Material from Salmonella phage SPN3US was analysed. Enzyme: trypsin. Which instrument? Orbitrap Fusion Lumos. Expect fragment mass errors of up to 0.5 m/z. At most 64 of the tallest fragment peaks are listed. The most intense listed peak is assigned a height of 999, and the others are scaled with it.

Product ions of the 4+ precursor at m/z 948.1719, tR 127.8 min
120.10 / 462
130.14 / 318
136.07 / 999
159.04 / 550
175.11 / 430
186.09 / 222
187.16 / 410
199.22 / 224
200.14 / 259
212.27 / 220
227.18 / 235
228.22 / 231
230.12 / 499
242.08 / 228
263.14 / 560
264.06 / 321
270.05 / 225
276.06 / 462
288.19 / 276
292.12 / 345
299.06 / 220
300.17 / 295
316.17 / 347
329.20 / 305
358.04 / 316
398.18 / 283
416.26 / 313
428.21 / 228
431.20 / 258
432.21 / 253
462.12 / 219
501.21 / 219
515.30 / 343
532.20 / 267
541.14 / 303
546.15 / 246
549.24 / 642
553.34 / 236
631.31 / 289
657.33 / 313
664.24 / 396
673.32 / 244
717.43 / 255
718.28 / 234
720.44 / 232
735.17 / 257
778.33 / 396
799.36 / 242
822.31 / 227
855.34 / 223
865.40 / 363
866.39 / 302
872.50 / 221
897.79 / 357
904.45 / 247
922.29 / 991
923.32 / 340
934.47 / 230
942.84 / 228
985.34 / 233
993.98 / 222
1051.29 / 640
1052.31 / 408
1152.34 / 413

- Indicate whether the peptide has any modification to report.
  The answer is no.

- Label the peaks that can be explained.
  * 175.11 = y(1)
* 276.06 = y(2)
* 462.12 = y(3)
* 549.24 = y(4)
* 664.24 = y(5)
* 778.33 = y(6)
* 865.40 = y(7)
* 922.29 = y(8)
* 1051.29 = y(9)
* 1152.34 = y(10)
* 187.16 = b(2)
* 288.19 = b(3)
* 416.26 = b(4)
* 515.30 = b(5)
* 872.50 = b(8)
* 532.20 = y(4)-NH3
* 270.05 = b(3)-H2O
* 398.18 = b(4)-H2O
* 855.34 = b(8)-NH3
* 985.34 = b(9) or b(17)²⁺
* 136.07 = Imm-Y
* 159.04 = Imm-W
* 923.32 = y(8)+i
* 1052.31 = y(9)+i

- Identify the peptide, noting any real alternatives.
  GETQVNDQLTGYGQWEYQIQGNQTEGSNDSWTR - very strong, 99%